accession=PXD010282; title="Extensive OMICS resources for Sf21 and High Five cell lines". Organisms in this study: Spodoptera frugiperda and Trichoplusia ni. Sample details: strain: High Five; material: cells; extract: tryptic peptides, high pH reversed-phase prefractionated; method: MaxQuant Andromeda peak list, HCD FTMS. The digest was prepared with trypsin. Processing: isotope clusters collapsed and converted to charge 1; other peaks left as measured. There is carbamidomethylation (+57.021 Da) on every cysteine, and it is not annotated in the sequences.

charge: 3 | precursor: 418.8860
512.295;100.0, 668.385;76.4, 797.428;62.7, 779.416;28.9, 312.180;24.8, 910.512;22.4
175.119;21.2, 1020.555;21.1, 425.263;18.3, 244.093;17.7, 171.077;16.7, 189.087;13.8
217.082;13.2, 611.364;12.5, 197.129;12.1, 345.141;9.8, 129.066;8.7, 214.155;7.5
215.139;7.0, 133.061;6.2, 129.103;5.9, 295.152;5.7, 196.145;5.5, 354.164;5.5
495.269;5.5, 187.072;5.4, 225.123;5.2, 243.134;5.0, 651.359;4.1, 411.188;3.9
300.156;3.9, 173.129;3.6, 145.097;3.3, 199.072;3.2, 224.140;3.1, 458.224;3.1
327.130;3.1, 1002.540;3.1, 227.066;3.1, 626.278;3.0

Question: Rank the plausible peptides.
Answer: TDQLEGVSLHR (confidence 0.99)

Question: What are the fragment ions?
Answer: {"175.12": "y1", "187.07": "internal EG", "189.09": "a2", "199.07": "b2-H2O", "215.14": "internal LE-CO", "217.08": "b2", "225.12": "internal LE-H2O", "243.13": "internal LE", "244.09": "internal DQ", "295.15": "y2-NH3", "300.16": "internal LEG", "312.18": "y2", "327.13": "b3-H2O", "345.14": "b3", "425.26": "y3", "458.22": "b4", "495.27": "y4-NH3", "512.30": "y4", "611.36": "y5", "626.28": "b6-H2O", "651.36": "y6-NH3", "668.39": "y6", "779.42": "y7-H2O", "797.43": "y7", "910.51": "y8", "1020.56": "y9-H2O"}